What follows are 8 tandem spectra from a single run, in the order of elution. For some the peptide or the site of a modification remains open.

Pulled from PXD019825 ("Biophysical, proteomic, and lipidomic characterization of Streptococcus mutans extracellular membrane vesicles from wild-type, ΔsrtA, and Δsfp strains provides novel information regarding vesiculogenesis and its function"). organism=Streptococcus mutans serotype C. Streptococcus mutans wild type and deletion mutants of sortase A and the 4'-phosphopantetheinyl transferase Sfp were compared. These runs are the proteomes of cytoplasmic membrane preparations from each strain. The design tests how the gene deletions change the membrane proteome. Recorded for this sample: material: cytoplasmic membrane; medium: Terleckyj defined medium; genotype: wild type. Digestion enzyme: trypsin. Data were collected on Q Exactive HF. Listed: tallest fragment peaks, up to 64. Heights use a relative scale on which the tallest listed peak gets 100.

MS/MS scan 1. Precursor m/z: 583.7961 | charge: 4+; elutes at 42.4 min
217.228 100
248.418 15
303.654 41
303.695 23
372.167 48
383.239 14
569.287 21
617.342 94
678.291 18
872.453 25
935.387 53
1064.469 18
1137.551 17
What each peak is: 617.342 y(5)
ID: NEAGVWEVFTDLPKEGHIYK (confidence 0.45) / another sequence or form (confidence 0.55)
Neutral mass: 2331.155 Da

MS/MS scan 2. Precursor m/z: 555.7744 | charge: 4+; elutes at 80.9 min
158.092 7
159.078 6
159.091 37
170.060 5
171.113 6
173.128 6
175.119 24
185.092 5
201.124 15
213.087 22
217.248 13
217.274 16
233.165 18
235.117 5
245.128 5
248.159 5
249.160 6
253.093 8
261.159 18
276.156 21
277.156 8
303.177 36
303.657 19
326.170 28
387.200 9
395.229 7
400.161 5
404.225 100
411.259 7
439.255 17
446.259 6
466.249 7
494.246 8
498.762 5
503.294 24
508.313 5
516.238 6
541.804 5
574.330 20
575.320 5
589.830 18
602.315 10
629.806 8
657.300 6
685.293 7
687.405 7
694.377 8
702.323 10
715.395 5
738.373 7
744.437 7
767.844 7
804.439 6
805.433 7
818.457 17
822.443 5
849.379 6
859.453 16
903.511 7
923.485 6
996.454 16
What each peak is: none made
ID: no reliable match
Neutral mass: 2219.068 Da

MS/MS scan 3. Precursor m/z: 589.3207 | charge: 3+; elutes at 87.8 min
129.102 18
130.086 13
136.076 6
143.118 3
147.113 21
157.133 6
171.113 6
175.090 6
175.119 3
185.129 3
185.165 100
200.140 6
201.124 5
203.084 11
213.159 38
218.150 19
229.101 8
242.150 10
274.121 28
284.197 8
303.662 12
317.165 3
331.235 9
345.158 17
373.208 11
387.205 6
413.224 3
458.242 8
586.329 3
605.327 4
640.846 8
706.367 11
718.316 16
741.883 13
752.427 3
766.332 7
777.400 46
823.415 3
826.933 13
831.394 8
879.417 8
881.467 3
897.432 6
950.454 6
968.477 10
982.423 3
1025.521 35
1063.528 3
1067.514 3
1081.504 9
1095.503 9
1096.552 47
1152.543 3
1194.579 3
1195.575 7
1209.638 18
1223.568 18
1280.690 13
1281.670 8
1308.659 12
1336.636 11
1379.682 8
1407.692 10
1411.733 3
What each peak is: none made
ID: no confident match
Neutral mass: 1764.940 Da

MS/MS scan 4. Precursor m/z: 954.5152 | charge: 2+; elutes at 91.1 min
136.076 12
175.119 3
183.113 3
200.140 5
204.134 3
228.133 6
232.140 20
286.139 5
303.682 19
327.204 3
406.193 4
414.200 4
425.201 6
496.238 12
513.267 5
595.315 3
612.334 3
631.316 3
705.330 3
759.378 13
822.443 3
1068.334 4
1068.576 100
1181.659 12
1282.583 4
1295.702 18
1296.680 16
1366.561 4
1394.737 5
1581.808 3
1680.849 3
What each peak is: 175.119 y(1) +R, 232.140 y(2) +G, 631.316 y(7), 759.378 y(9) +GA, 1068.576 y(12) +PVI, 1181.659 y(13) +I, 1295.702 y(14) +N, 228.133 b(2) +QV, 327.204 b(3) +V, 513.267 b(5) +DA, 612.334 b(6) +V, 425.201 b(4)-NH3, 496.238 b(5)-NH3, 595.315 b(6)-NH3, 822.443 b(8)-NH3, 200.140 a(2), 286.139 internal VDA
ID: QVVDAVNIPVIGAGGVADGR with an M+1 precursor (confidence 0.90)
Chemical formula: C82H139N25O27
Explained intensity: 72%
Neutral mass: 1907.016 Da (M+1 peak)

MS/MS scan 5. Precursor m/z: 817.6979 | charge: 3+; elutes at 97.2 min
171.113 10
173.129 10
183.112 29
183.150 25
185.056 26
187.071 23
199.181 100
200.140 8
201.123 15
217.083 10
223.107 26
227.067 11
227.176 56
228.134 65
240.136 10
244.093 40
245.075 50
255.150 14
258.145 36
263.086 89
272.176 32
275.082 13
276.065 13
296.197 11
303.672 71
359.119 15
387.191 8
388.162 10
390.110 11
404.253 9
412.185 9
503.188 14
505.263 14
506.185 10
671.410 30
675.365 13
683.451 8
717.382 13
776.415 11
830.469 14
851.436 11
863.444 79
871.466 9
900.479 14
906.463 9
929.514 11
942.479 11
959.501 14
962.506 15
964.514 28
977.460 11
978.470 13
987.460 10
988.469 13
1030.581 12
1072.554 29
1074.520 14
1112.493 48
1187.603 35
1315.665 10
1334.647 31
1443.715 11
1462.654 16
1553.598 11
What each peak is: 263.086 y(2) +DE, 1112.493 y(19)^2+, 228.134 b(2) +LN, 388.162 b(3) +C[Carbamidomethyl], 503.188 b(4) +D, 245.075 y(2)-H2O, 200.140 a(2)
ID: LNC[Carbamidomethyl]DPIALTHYYIDQQGGEDE (confidence 0.60) / another sequence or form (confidence 0.40)
Neutral mass: 2450.072 Da

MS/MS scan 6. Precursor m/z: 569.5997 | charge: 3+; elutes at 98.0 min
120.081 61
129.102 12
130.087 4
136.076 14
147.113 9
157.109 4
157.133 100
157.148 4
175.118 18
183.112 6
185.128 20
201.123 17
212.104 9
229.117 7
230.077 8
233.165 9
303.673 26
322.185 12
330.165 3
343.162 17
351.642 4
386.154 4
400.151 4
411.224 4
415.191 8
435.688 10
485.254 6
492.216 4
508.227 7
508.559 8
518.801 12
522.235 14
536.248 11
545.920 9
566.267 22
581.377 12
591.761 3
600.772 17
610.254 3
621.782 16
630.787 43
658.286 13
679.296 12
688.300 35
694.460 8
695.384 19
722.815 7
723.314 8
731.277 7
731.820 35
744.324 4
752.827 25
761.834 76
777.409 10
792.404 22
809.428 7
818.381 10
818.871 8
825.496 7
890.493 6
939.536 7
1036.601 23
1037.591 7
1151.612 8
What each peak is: none made
ID: no reliable match
Neutral mass: 1705.777 Da
Some peaks fit a peptide that may have been co-isolated: INDLTDPNMLAHLLK/3 at m/z 569.97, with 147.113 y(1), 343.162 b(3), 581.377 y(5), 694.460 y(6), 825.496 y(7), 1036.601 y(9)

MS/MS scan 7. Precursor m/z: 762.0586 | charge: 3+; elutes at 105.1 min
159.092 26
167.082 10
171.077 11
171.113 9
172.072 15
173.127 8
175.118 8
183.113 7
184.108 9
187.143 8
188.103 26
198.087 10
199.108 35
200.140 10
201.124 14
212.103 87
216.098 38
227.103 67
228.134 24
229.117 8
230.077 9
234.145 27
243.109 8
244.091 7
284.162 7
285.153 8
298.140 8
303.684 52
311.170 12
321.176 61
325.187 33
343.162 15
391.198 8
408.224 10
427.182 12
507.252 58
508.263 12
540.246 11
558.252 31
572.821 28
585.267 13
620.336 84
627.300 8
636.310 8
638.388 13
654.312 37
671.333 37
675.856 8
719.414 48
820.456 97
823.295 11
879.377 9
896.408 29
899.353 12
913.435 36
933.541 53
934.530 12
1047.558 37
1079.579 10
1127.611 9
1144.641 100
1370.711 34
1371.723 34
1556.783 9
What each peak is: none made
ID: not identified
Neutral mass: 2283.154 Da

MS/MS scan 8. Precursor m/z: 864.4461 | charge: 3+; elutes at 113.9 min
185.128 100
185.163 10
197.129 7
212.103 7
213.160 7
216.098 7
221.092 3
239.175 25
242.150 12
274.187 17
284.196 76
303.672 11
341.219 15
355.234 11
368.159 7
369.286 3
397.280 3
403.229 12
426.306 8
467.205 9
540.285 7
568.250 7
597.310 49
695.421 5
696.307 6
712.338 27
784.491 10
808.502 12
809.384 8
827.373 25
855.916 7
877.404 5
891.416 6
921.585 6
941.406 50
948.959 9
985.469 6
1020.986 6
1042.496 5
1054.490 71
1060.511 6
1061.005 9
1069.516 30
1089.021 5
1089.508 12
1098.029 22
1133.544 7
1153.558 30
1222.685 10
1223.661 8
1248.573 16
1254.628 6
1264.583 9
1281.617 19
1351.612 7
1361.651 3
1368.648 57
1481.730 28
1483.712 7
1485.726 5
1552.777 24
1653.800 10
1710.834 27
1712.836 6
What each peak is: none made
ID: no confident match
Neutral mass: 2590.316 Da